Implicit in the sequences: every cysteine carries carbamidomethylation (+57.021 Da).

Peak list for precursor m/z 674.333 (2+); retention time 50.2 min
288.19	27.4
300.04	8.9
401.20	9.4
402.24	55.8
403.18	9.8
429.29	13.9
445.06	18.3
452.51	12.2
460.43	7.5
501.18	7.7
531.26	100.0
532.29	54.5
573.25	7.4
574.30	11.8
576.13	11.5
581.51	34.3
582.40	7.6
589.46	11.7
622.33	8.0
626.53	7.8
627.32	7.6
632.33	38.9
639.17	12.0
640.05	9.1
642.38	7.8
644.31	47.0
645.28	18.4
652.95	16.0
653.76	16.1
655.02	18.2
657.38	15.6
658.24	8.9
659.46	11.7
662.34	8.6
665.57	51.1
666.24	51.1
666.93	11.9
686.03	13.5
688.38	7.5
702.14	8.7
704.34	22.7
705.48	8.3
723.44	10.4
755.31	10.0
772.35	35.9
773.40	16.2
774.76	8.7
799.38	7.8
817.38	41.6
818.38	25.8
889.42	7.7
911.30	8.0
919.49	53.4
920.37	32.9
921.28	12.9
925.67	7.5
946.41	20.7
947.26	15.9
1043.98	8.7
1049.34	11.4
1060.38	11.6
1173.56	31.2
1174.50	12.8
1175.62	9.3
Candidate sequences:
#1 ADLEM[+15.9949]QIENLR: 99%
PTMs: oxidation on M5; Calculated mass: 1346.6500 Da; Share of listed intensity explained: 63%; Bonds covered: 9 of 10; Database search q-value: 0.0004; Observed mass: 1346.651 Da; Residues the ladder does not order: A1-D2
Annotation: y2 288.19, b3 300.04, a4 401.20, y3 402.24, y3 isotope 403.18, b4 429.29, y7 2+ 460.43, y4 531.26, b5 576.13, y9 2+ 581.51, y5 644.31, y5 isotope 645.28, precursor-H2O 2+ 665.57, precursor-NH3 2+ 666.24, b6 704.34, b6 isotope 705.48, y6 772.35, y6 isotope 773.40, b7-H2O 799.38, b7 817.38, b7 isotope 818.38, y7 919.49, y7 isotope 920.37, b8 946.41, b8 isotope 947.26, b9 1060.38, b10 1173.56, b10 isotope 1174.50

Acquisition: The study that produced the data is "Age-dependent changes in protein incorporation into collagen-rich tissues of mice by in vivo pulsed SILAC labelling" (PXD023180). Sample species: Mus musculus. Experimental condition: treatment: pulsed SILAC heavy lysine diet. Proteolysis was carried out with trypsin. Fragmentation was carried out by CID. Fragment m/z values are accurate only to about 0.5.